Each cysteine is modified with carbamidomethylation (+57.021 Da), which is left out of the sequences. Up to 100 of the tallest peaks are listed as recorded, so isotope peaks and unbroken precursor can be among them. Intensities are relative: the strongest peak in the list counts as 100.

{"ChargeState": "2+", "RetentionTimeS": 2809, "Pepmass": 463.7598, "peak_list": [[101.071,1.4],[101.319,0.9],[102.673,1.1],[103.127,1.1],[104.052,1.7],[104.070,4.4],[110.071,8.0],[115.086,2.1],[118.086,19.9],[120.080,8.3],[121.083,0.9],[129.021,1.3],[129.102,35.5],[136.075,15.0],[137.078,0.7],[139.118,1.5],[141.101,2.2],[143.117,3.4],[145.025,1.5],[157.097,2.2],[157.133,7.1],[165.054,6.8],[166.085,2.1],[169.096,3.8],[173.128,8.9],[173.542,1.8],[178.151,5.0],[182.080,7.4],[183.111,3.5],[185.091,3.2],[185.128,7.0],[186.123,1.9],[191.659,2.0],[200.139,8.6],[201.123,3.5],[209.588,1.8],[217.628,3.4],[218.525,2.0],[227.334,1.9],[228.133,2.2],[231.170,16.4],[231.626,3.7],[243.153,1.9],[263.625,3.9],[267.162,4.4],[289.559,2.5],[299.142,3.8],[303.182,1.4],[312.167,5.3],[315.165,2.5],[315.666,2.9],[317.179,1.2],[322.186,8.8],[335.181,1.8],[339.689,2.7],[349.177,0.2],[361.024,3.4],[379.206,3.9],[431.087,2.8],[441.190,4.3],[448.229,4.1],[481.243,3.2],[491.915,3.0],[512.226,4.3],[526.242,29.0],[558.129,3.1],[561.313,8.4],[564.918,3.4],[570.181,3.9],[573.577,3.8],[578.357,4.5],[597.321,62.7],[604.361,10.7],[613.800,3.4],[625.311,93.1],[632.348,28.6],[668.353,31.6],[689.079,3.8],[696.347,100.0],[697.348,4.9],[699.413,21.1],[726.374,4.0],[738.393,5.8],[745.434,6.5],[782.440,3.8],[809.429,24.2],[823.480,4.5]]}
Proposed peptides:
* ALHGM(ox)VALV (prob. 0.99)
Mods: oxidation on M5
Chemical formula: C41H71N11O11S
Theoretical neutral mass: 925.5055 Da
Precursor error: -0.5 ppm
Share of listed intensity explained: 54%
Bonds covered: 7 of 8
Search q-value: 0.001
From protein: Focadhesin (FOCAD, Q5VW36)
Protein positions: 1276-1284
Neutral mass: 925.505 Da
Order not shown by the fragments: A1-L2
Matched peaks: {"104.052": "M immonium", "110.071": "H immonium", "118.086": "y1", "157.133": "a2", "185.128": "b2", "231.170": "y2", "263.625": "b5++", "322.186": "b3", "379.206": "b4", "441.190": "HGM(ox)V internal", "526.242": "b5", "561.313": "b6-CH4SO", "625.311": "b6", "632.348": "b7-CH4SO", "668.353": "a7", "696.347": "b7", "697.348": "b7 13C", "745.434": "b8-CH4SO", "809.429": "b8"}

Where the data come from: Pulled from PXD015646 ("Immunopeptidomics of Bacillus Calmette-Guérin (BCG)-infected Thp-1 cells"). The sample: organism: Homo sapiens infected with Mycobacterium bovis BCG; strain: THP-1; material: macrophage-like cells (PMA-differentiated); treatment: infection with BCG-GFP; extract: HLA class I-bound peptides (W6/32 immunoprecipitation); fraction: pooled even HPLC fractions. These peptides were analyzed without prior protease digestion. Instrument for these spectra: Orbitrap Fusion Lumos.